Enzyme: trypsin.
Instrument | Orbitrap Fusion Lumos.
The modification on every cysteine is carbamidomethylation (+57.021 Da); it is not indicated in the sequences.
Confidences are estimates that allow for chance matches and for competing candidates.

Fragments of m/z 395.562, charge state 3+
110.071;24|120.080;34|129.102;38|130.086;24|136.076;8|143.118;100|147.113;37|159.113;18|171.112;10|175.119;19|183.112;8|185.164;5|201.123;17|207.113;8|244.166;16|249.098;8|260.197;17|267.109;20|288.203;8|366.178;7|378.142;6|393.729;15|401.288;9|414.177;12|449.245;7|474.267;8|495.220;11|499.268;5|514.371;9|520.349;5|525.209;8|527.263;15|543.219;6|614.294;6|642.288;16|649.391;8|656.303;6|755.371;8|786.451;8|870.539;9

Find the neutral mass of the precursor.
1183.664 Da, the result of (m/z minus 1.00728) times 3.

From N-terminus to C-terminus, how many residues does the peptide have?
The peptide has 10 residues.

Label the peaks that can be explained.
147.113 = y1 +K | 260.197 = y2 +I | 520.349 = y4 +FI | 649.391 = y5 +E | 786.451 = y6 +H | 393.729 = y6++ | 171.112 = b2 +GI | 129.102 = y1-H2O | 130.086 = y1-NH3 | 449.245 = y7-H2O++ | 499.268 = y8-NH3++ | 143.118 = a2 | 249.098 = int(EH-H2O) | 267.109 = int(EH) | 366.178 = int(VEH) | 414.177 = int(HEF) | 495.220 = int(VEHE) | 527.263 = int(HEFI) | 543.219 = int(EHEF) | 110.071 = immonium H | 120.080 = immonium F

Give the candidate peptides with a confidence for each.
GIVEHEFIIK (99%)